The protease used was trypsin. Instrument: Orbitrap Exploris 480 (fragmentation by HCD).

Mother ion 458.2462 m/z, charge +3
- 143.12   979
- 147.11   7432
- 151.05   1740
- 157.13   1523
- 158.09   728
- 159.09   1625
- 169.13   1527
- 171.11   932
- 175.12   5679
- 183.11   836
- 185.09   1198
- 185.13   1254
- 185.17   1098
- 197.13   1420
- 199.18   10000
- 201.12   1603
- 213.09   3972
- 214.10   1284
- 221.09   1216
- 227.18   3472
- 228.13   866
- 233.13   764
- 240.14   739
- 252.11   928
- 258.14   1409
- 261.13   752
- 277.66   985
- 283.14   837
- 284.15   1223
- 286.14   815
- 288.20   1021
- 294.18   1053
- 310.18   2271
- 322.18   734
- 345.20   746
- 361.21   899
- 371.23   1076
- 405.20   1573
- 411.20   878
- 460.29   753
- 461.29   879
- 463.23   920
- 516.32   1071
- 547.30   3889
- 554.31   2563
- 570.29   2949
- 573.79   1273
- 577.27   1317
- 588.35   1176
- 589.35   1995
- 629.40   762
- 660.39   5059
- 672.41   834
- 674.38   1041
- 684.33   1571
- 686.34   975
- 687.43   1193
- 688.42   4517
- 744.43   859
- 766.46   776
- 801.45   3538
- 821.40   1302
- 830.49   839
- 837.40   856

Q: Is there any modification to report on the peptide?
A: No, none.

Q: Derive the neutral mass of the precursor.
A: Applying (m/z − 1.00728) × 3 yields 1371.717 Da.

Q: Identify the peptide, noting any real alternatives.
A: ILPDIHNPYYK
ID confidence: 99%
Alternative assignments: nothing close

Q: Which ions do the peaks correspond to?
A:
  147.11 y1
  199.18 a2
  227.18 b2
  310.18 y2
  345.20 b6++
  411.20 y6++
  463.23 int(PDIH)
  570.29 y4
  573.79 y9++
  684.33 y5
  821.40 y6

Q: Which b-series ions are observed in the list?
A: b2 and b6.

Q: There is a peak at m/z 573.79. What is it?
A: The signal at m/z 573.79 corresponds to y9++, namely the last 9 residues (PDIHNPYYK), charge 2+.

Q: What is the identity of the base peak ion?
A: m/z 199.18 is a2: the first 2 residues (IL), charge 1+, minus CO.

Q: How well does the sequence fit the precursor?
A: That is an error of -1.4 ppm, since the calculated m/z is 458.2468.